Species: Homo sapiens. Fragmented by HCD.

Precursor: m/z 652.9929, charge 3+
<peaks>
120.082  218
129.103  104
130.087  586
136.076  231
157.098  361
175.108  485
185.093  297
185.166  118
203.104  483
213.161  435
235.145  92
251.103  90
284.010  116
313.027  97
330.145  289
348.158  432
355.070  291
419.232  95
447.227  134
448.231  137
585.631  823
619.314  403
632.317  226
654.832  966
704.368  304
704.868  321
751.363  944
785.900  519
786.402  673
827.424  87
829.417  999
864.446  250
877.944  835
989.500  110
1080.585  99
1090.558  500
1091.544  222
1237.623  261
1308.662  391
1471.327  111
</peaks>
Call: TTPSYVAFTDTERLIGDA (confidence 0.90)
Formula: C86H133N21O31 | Theoretical neutral mass: 1955.9476 Da | Explained intensity: 68% | Cleavages seen: 8 of 17
Ion assignments:
<peaks>
120.082  218 "F immonium"
129.103  104 "none"
130.087  586 "none"
136.076  231 "Y immonium"
157.098  361 "none"
175.108  485 "a2"
185.093  297 "b2-H2O"
185.166  118 "none"
203.104  483 "b2"
213.161  435 "none"
235.145  92 "none"
251.103  90 "SY internal"
284.010  116 "none"
313.027  97 "none"
330.145  289 "none"
348.158  432 "PSY internal"
355.070  291 "none"
419.232  95 "VAFT internal"
447.227  134 "PSYV internal"
448.231  137 "none"
585.631  823 "y16(3+)"
619.314  403 "y11(2+)"
632.317  226 "none"
654.832  966 "y12(2+)"
704.368  304 "y13(2+)"
704.868  321 "y13(2+)+i"
751.363  944 "none"
785.900  519 "y14(2+)"
786.402  673 "y14(2+)+i"
827.424  87 "none"
829.417  999 "y15(2+)"
864.446  250 "none"
877.944  835 "y16(2+)"
989.500  110 "y9"
1080.585  99 "none"
1090.558  500 "y10"
1091.544  222 "none"
1237.623  261 "y11"
1308.662  391 "y12"
1471.327  111 "none"
</peaks>